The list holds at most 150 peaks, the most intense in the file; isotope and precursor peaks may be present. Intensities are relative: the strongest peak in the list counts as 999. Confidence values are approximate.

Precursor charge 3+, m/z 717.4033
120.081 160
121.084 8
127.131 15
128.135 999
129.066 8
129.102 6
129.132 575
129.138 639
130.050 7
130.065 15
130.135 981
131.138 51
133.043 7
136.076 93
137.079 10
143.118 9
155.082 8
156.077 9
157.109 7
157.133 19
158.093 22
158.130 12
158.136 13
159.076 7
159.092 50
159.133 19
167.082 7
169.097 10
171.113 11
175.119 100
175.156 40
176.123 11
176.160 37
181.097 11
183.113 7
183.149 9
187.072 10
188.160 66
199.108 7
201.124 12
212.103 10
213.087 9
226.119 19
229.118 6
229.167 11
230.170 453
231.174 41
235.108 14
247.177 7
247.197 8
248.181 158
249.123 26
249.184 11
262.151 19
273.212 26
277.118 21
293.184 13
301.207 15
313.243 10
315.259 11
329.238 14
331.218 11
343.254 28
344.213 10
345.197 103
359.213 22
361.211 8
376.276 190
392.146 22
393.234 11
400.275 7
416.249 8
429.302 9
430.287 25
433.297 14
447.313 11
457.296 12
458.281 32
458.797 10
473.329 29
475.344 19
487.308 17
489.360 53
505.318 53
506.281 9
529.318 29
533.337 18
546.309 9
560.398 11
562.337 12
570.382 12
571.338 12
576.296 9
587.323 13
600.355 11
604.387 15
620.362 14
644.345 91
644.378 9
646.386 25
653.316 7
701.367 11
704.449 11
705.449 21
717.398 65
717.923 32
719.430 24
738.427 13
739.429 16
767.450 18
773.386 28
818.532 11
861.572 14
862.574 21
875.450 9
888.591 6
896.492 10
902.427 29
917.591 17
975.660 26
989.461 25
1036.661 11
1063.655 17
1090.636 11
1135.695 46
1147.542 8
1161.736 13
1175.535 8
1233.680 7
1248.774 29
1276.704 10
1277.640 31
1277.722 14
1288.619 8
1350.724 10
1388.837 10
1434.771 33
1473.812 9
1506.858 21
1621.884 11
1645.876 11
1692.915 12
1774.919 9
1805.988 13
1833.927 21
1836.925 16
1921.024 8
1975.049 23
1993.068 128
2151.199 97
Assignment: [TMT6plex]-DIADEESWIK[TMT6plex]EK[TMT6plex], confident
Elemental formula: C88[13C]12H159N18[15N]3O30
Theoretical neutral mass: 2149.1875 Da
Explained intensity: 66%
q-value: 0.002
Order taken from the database: none
Annotation: 376.276 [y1], 505.318 [y2], 862.574 [y3], 975.660 [y4], 1161.736 [y5], 1248.774 [y6], 1506.858 [y8], 1621.884 [y9], 1692.915 [y10], 1805.988 [y11], 345.197 [b1], 458.281 [b2], 529.318 [b3], 644.345 [b4], 773.386 [b5], 902.427 [b6], 989.461 [b7], 1175.535 [b8], 1288.619 [b9], 1645.876 [b10], 1774.919 [b11], 487.308 [y2-H2O], 430.287 [a2], 1147.542 [a8], 717.398 [precursor(3+)], 159.092 [imm. W], 230.170 [cleaved tag], 127.131 [tag reporter], 128.135 [tag reporter], 129.132 [tag reporter], 129.138 [tag reporter], 130.135 [tag reporter], 131.138 [tag reporter], 231.174 [cleaved tag+i]

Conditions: Sample details: organism: Eulimnogammarus verrucosus; material: whole body; mixed conditions: heat shock (24.6 °C, 24 h), control 6 °C before and after exposition, pooled reference. Proteins were subjected to digestion with trypsin. For these measurements the instrument was Q Exactive. Where isotope peaks gave a fragment's charge, it was converted to its singly charged m/z.